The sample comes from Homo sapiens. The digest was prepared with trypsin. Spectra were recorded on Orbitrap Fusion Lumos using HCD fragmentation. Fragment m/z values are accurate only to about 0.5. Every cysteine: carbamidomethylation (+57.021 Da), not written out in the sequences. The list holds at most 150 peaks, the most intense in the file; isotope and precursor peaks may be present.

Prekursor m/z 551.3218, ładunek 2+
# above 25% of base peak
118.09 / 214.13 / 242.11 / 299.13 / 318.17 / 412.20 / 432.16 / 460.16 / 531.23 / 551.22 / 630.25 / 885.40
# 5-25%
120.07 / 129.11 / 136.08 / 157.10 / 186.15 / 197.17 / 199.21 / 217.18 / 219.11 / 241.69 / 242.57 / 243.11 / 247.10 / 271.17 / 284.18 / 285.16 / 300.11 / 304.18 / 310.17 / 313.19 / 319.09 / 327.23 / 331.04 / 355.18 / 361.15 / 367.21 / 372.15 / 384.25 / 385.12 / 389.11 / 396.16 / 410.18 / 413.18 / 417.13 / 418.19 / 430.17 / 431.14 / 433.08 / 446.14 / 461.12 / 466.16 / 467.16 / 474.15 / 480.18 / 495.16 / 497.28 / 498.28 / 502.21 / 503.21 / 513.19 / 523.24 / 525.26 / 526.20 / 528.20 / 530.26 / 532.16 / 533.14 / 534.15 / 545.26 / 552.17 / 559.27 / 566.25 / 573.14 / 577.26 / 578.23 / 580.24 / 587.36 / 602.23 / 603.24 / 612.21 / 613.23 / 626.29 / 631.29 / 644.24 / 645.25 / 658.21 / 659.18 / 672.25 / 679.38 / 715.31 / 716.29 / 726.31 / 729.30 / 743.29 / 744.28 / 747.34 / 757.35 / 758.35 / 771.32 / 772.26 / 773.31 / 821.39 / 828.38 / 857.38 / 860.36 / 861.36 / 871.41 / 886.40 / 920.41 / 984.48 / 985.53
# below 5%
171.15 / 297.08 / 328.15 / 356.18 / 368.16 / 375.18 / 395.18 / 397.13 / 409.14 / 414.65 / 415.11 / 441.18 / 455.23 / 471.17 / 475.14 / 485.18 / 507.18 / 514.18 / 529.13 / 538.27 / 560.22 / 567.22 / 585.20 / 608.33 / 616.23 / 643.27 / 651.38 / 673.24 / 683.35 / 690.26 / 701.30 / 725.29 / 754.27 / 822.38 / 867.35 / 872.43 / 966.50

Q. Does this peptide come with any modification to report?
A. Yes, as follows: oxidation on M7.

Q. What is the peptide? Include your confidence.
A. {"GAIIGLM[+15.9949]VGGVV": "high, 99%"}

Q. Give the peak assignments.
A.
118.09,y1
129.11,b2
214.13,a3
217.18,y2
242.11,b3
313.19,y4-18
327.23,a4
355.18,b4
356.18,b4 M+1
384.25,a5
412.20,b5
413.18,b5 M+1
430.17,y5
525.26,b6
526.20,b6 M+1
577.26,y6
578.23,y6 M+1
672.25,b7
673.24,b7 M+1
690.26,y7
747.34,y8
771.32,b8
828.38,b9
860.36,y9
861.36,y9 M+1
885.40,b10
886.40,b10 M+1
966.50,b11-18
984.48,b11
985.53,b11 M+1

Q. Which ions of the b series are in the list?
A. b2, b3, b4, b5, b6, b7, b8, b9, b10 and b11.

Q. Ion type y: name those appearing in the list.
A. y1, y2, y5, y6, y7, y8 and y9.